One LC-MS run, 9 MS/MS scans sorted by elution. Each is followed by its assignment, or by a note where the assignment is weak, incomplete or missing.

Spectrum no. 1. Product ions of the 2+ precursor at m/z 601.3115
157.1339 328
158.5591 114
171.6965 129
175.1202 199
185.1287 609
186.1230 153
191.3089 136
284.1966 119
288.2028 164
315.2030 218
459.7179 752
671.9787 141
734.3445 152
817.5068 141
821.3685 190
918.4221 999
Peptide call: AIVPSGASTGE[+57.0215]R [0.35] or something unlisted [0.65]
Precursor neutral mass: 1200.608 Da
Explained peaks: 175.12 -> y1; 734.34 -> y7; 821.37 -> y8; 918.42 -> y9; 459.72 -> y9++; 185.13 -> b2; 284.20 -> b3; 157.13 -> a2

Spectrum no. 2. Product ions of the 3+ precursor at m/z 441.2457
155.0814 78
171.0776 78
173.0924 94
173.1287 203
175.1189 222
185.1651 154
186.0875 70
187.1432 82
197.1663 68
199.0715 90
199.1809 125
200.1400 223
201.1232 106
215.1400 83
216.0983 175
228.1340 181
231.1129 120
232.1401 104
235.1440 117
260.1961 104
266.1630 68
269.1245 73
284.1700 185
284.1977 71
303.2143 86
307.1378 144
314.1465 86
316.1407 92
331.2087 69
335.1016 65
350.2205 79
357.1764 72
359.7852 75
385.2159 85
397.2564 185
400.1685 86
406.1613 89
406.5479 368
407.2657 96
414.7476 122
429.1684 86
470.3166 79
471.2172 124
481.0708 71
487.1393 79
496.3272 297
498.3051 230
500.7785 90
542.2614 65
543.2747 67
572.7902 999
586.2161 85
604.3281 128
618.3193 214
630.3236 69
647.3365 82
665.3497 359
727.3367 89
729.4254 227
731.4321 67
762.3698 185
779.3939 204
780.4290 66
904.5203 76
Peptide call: [+57.0215]-VAEGGANAVVLHK [0.70] or something unlisted [0.30]
Precursor neutral mass: 1320.715 Da
Explained peaks: 284.17 -> y2; 397.26 -> y3; 496.33 -> y4; 228.13 -> b2; 357.18 -> b3; 471.22 -> b5; 542.26 -> b6; 727.34 -> b8; 266.16 -> y2-H2O; 200.14 -> a2

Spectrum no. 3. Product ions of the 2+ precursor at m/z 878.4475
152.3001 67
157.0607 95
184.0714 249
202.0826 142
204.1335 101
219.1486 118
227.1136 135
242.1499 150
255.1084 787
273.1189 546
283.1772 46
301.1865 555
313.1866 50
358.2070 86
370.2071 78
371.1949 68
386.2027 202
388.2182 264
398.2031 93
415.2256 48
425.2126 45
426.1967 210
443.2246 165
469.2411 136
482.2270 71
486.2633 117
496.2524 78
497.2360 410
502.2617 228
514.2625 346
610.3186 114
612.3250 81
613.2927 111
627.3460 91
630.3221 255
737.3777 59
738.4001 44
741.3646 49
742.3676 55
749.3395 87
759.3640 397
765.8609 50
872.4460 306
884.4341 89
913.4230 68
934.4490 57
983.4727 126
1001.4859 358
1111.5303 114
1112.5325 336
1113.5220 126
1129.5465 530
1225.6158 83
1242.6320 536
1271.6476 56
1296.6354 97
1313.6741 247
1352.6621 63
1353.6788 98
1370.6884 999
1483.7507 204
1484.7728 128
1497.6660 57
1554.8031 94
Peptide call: [+57.0215]-GSALGALQELEQNSPGK [0.30] or something unlisted [0.70]
Precursor neutral mass: 1754.880 Da
Explained peaks: 204.13 -> y2; 301.19 -> y3; 388.22 -> y4; 502.26 -> y5; 630.32 -> y6; 759.36 -> y7; 872.45 -> y8; 1001.49 -> y9; 1129.55 -> y10; 1242.63 -> y11; 1313.67 -> y12; 1370.69 -> y13; 1554.80 -> y15; 202.08 -> b2; 273.12 -> b3; 386.20 -> b4; 443.22 -> b5; 514.26 -> b6; 627.35 -> b7; 283.18 -> y3-H2O; 370.21 -> y4-H2O; 371.19 -> y4-NH3; 613.29 -> y6-NH3; 983.47 -> y9-H2O; 1111.53 -> y10-H2O; 1225.62 -> y11-NH3; 1296.64 -> y12-NH3; 184.07 -> b2-H2O; 255.11 -> b3-H2O; 425.21 -> b5-H2O; 496.25 -> b6-H2O; 358.21 -> a4; 486.26 -> a6; 242.15 -> LQ internal; 313.19 -> ALQ internal

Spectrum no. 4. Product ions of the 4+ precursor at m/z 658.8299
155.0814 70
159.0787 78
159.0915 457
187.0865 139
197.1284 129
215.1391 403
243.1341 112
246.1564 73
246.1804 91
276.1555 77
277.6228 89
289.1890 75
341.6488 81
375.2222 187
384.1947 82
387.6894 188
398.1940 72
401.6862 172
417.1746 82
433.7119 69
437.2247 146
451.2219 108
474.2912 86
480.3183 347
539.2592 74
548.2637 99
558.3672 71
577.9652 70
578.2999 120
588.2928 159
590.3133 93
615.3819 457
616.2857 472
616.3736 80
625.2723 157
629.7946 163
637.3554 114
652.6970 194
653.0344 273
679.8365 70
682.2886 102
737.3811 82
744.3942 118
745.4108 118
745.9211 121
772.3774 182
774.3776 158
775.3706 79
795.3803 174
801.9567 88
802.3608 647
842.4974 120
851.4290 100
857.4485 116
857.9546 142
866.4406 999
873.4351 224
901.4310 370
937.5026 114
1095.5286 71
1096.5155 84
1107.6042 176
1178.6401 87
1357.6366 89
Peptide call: GRE[+14.0157]C[+57.0215]VWVPGFDHAGIATQYVVEK [0.25] or GR[+14.0157]EC[+57.0215]VWVPGFDHAGIATQYVVEK [0.15] or something unlisted [0.60]
These differ only in where the modification sits.
Precursor neutral mass: 2631.290 Da
Explained peaks (best match): 276.16 -> y2; 375.22 -> y3; 474.29 -> y4; 637.36 -> y5; 937.50 -> y8; 1107.60 -> y10; 1178.64 -> y11; 866.44 -> y16++; 577.97 -> y16+++; 616.29 -> b5; 802.36 -> b6; 401.69 -> b6++; 901.43 -> b7; 451.22 -> b7++; 588.29 -> a5; 873.44 -> a7; 417.17 -> PGFD internal; 625.27 -> PGFDHA internal; 159.09 -> imm W; 578.30 -> y16+++ isotope

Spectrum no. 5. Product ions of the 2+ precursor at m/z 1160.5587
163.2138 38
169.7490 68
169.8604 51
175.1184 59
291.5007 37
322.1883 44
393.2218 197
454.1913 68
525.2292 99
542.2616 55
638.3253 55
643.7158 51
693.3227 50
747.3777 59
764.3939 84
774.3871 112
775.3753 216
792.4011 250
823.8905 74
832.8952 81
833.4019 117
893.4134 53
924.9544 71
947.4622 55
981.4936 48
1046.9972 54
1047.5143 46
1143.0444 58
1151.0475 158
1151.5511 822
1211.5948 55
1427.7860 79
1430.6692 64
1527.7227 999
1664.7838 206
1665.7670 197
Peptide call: QVGADAIHPGYGFLAENADFAR picked at isotope +1 [0.90]
Modified residues: none
Intensity explained: 78%
Precursor neutral mass: 2319.103 Da (M+1 peak)
Explained peaks: 175.12 -> y1; 393.22 -> y3; 893.41 -> y8; 1430.67 -> y13; 1527.72 -> y14; 1664.78 -> y15; 832.90 -> y15++; 924.95 -> y17++; 542.26 -> b6; 792.40 -> b8; 823.89 -> y15-H2O++; 454.19 -> b5-NH3; 525.23 -> b6-NH3; 774.39 -> b8-H2O; 775.38 -> b8-NH3; 1151.05 -> parent-H2O++; 1151.55 -> parent-NH3++; 322.19 -> AIH internal; 833.40 -> y15++ isotope

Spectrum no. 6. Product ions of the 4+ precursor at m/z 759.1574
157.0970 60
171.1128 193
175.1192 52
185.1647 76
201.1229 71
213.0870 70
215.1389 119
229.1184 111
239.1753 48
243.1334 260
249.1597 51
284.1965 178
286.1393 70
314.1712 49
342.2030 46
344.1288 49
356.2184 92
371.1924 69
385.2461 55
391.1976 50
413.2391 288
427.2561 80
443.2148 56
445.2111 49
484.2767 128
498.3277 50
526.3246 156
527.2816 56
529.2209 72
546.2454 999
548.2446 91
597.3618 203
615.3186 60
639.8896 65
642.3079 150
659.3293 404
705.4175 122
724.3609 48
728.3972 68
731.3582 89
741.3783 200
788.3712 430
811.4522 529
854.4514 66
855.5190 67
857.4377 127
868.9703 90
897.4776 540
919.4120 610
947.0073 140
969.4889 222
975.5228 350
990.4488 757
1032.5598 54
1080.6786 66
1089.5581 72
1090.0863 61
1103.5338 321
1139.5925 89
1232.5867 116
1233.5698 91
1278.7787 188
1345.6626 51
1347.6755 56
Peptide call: IEQGVDVIDLGVGDPDMPTPKPIVEAAKK picked at isotope +2 [0.99]
Modified residues: none
Intensity explained: 38%
Precursor neutral mass: 3032.600 Da (M+2 peak)
Explained peaks: 1080.68 -> y10; 1278.78 -> y12; 639.89 -> y12++; 705.42 -> y13++; 811.45 -> y15++; 868.97 -> y16++; 897.48 -> y17++; 947.01 -> y18++; 975.52 -> y19++; 243.13 -> b2; 371.19 -> b3; 527.28 -> b5; 642.31 -> b6; 741.38 -> b7; 969.49 -> b9; 1139.59 -> b11; 215.14 -> a2; 286.14 -> DLG internal; 314.17 -> VDV internal; 342.20 -> IDL internal; 344.13 -> PDM internal; 413.24 -> IVEA internal; 427.26 -> VDVI internal; 443.21 -> DVID internal

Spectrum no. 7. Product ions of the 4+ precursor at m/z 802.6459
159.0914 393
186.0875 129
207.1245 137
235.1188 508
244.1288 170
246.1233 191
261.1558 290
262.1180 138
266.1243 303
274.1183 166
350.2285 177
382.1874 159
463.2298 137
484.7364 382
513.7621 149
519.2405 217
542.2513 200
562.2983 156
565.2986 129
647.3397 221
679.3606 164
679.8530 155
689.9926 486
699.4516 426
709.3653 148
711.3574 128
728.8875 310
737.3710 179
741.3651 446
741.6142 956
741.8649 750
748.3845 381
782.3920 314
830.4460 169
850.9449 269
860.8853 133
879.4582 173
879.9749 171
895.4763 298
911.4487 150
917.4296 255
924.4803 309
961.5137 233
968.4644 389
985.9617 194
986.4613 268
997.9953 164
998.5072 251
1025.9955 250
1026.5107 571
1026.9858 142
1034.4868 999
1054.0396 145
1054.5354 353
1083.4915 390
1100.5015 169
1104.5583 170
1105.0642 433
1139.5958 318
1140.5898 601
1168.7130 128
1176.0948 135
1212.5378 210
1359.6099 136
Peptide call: FPHQIAFNALPHIDVFFEDGYTKEENK picked at isotope +1 [0.99]
Modified residues: none
Intensity explained: 68%
Precursor neutral mass: 3206.554 Da (M+1 peak)
Explained peaks: 261.16 -> y2; 519.24 -> y4; 647.34 -> y5; 748.38 -> y6; 911.45 -> y7; 968.46 -> y8; 484.74 -> y8++; 1083.49 -> y9; 542.25 -> y9++; 1212.54 -> y10; 1359.61 -> y11; 860.89 -> y14++; 917.43 -> y15++; 985.96 -> y16++; 1034.49 -> y17++; 689.99 -> y17+++; 741.37 -> y25++++; 382.19 -> b3; 1026.51 -> b9; 513.76 -> b9++; 1139.60 -> b10; 850.94 -> b15++; 924.48 -> b16++; 244.13 -> y2-NH3; 1054.04 -> b18-NH3++; 186.09 -> NA internal; 207.12 -> PH-CO internal; 235.12 -> PH internal; 262.12 -> FN internal; 266.12 -> HQ internal; 463.23 -> PHID internal; 562.30 -> PHIDV internal; 709.37 -> PHIDVF internal; 741.61 -> y25++++ isotope; 741.86 -> y25++++ 2nd isotope; 986.46 -> y16++ isotope; 1054.54 -> b18-NH3++ isotope; 1140.59 -> b10 isotope

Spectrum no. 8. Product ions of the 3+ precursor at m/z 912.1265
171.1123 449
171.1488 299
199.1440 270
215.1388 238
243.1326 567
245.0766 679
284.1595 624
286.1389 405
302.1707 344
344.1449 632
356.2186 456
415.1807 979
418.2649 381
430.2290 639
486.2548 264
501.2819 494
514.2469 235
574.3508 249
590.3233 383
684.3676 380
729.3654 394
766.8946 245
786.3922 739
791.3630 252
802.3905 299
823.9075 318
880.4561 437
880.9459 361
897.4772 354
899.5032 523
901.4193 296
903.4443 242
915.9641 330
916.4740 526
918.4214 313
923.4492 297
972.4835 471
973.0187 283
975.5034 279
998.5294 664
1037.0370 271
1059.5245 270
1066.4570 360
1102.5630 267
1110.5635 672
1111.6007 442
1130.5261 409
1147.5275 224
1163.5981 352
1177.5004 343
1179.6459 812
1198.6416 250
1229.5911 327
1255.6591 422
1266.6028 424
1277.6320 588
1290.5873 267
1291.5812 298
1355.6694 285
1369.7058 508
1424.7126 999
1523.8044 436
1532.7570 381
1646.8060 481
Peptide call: AVDEVFELALNYNGSITGEHGVGLTK picked at isotope +1 [0.99]
Modified residues: none
Intensity explained: 42%
Precursor neutral mass: 2733.358 Da (M+1 peak)
Explained peaks: 418.26 -> y4; 574.35 -> y6; 897.48 -> y9; 998.53 -> y10; 1111.60 -> y11; 1198.64 -> y12; 1255.66 -> y13; 1369.71 -> y14; 1532.76 -> y15; 766.89 -> y15++; 1646.81 -> y16; 823.91 -> y16++; 880.46 -> y17++; 915.96 -> y18++; 1037.04 -> y20++; 1110.56 -> y21++; 171.11 -> b2; 286.14 -> b3; 415.18 -> b4; 514.25 -> b5; 903.44 -> b8; 486.25 -> a5; 284.16 -> SIT-H2O internal; 302.17 -> SIT internal; 344.14 -> VDE internal; 916.47 -> y18++ isotope

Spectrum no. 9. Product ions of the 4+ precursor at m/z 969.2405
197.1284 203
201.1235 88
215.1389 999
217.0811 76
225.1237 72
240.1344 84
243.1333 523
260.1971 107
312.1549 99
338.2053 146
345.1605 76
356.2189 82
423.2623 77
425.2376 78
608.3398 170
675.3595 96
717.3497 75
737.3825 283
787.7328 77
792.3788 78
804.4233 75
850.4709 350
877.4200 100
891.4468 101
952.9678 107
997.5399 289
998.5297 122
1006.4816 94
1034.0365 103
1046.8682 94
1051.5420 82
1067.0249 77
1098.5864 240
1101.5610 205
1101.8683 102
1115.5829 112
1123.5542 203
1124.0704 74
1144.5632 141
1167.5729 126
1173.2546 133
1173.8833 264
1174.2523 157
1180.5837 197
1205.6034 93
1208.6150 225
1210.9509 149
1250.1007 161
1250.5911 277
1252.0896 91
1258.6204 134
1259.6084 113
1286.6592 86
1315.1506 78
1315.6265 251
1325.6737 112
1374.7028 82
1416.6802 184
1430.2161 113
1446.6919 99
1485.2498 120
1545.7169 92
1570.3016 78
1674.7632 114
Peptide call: EILSEYGIEVLKPEEKLEVEETGC[+57.0215]TFLENAYLK picked at isotope +1 [0.99]
Modified residues: carbamidomethylation on C24
Intensity explained: 54%
Precursor neutral mass: 3872.933 Da (M+1 peak)
Explained peaks: 260.20 -> y2; 423.26 -> y3; 608.34 -> y5; 737.38 -> y6; 850.47 -> y7; 997.54 -> y8; 1098.59 -> y9; 1258.62 -> y10; 1315.63 -> y11; 1416.68 -> y12; 1545.72 -> y13; 1674.76 -> y14; 1250.10 -> y21++; 1046.87 -> y27+++; 1173.25 -> y30+++; 1210.95 -> y31+++; 243.13 -> b2; 356.22 -> b3; 792.38 -> b7; 225.12 -> b2-H2O; 338.21 -> b3-H2O; 425.24 -> b4-H2O; 717.35 -> b6-H2O; 1115.58 -> b10-H2O; 1430.22 -> b25-NH3++; 215.14 -> a2; 201.12 -> LS internal; 217.08 -> SE internal

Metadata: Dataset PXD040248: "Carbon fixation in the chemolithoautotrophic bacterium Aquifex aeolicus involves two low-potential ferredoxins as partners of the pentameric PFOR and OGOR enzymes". The biological source of the sample is Aquifex aeolicus. Sample conditions: strain: VF5; material: cells; medium: SME mineral medium with H2/CO2 and thiosulfate; time: late exponential phase; extract: soluble fraction. The digestion used trypsin. The spectra come from Q Exactive, and fragmentation was by HCD.